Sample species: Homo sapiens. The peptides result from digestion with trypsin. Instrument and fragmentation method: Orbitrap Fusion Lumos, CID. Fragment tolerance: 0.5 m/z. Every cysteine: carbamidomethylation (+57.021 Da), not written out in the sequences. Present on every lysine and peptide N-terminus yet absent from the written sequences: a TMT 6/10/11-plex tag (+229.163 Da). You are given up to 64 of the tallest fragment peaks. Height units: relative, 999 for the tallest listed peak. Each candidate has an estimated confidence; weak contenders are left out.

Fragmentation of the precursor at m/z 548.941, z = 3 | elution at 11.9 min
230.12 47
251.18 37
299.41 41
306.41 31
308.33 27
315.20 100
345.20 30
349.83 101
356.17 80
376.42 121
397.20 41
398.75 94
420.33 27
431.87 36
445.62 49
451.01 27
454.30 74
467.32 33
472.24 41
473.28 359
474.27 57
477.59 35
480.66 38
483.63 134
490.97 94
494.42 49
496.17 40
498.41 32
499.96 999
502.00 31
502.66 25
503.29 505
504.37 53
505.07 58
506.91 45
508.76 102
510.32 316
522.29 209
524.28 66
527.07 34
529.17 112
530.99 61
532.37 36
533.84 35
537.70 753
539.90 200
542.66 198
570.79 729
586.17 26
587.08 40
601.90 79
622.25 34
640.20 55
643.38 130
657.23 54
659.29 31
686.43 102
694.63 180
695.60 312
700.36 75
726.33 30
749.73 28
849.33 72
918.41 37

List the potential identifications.
RDNQFDS[Phospho]PK
ID confidence: almost certain, 98%

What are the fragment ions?
- 376.42: y_1
- 473.28: y_2
- 474.27: y_2 isotope
- 503.29: b_6++
- 537.70: b_7-H3PO4++
- 640.20: y_3

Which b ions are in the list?
b6.

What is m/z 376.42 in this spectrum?
The peak at m/z 376.42 is y_1: the last residue (K), charge 1+.

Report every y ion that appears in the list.
y1, y2 and y3.